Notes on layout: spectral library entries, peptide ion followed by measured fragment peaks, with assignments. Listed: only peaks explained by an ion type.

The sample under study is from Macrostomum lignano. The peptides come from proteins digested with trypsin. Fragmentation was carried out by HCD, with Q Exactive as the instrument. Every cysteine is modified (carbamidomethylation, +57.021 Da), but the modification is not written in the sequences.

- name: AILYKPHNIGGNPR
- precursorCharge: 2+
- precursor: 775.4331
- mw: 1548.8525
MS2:
110.072: 0.184 = imm(H)
136.076: 0.240 = imm(Y)
143.117: 0.094 = internal IG-CO
157.134: 0.548 = a2
171.113: 0.065 = internal IG
175.119: 0.176 = y1
185.129: 0.575 = b2
228.134: 0.074 = internal NI
255.146: 0.091 = y2-NH3
272.172: 0.152 = y2
292.166: 0.557 = internal YK
298.213: 0.718 = b3
432.726: 0.129 = y8++
500.257: 0.120 = y5
545.298: 0.103 = y10++
613.341: 0.072 = y6
727.385: 0.131 = y7
961.495: 1.000 = y9
Chance of being right: 99%